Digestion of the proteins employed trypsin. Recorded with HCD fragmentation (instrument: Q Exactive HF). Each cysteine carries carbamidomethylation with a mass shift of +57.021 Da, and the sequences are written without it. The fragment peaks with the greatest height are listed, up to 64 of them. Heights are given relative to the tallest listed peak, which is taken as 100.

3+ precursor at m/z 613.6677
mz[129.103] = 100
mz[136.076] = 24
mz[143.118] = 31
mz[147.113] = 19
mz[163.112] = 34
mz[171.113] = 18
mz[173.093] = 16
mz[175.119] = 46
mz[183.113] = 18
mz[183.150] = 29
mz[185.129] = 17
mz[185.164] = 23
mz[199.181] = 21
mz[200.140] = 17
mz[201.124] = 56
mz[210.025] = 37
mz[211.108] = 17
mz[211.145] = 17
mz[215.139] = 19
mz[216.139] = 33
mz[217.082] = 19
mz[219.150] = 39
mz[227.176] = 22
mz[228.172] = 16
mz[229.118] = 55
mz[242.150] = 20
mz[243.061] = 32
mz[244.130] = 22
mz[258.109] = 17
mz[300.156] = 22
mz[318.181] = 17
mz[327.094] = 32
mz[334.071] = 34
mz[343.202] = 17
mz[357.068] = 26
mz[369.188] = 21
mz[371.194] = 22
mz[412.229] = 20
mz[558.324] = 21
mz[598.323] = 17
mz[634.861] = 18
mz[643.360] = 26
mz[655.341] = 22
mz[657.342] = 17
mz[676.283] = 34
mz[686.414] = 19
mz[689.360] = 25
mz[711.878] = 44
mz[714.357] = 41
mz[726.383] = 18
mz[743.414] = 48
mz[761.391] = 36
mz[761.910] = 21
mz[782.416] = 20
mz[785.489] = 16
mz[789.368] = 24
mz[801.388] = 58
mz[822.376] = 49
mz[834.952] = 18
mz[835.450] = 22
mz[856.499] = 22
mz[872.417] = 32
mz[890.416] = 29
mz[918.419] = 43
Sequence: AVFVLDGQNLRHDLNK
Match confidence: 90%
PTMs: none
Precursor error: +0.8 ppm
Explained intensity: 20%
Cleavages seen: 6 of 15
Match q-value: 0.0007
Measured neutral mass: 1837.981 Da
Ion assignments:
129.10,y1-18
711.88,y12(2+)
143.12,a2
835.45,y14(2+) M+1
244.13,y2-17
655.34,y11(2+)
782.42,y6
147.11,y1
171.11,b2
834.95,y14(2+)
598.32,b11-18(2+)
318.18,b3